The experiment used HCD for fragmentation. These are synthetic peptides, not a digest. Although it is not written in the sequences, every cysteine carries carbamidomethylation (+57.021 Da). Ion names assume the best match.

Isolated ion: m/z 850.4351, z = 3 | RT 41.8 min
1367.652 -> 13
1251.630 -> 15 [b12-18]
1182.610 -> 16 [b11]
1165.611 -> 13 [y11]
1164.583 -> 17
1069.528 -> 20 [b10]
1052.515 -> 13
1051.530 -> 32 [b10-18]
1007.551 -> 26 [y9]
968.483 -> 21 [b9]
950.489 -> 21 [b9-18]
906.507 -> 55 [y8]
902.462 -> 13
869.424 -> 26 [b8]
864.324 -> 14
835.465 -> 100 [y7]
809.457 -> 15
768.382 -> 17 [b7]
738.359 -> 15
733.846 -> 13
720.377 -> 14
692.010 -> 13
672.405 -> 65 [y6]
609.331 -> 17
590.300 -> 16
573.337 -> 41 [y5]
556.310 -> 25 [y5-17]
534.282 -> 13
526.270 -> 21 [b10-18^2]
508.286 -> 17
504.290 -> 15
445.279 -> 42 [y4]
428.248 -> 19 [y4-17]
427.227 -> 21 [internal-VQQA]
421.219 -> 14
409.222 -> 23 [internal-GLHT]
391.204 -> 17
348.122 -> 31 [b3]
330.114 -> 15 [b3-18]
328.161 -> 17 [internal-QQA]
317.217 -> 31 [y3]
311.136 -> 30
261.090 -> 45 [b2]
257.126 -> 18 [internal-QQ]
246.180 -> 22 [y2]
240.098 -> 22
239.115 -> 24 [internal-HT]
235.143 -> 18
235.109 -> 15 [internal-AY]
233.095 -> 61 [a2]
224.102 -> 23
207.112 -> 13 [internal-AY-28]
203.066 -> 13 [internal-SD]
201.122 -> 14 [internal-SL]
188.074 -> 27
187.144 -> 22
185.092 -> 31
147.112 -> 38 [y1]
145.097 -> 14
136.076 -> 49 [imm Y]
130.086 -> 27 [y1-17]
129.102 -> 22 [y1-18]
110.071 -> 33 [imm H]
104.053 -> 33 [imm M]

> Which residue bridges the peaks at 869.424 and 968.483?
Subtraction gives 99.059, which matches the residue mass of valine (V) (99.068).

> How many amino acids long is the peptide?
Residues: 24.

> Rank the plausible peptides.
MESLGLHTVTLSDGTTAYVQQAVK
Posterior probability: 99%

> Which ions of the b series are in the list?
b2, b3, b7, b8, b9, b10 and b11.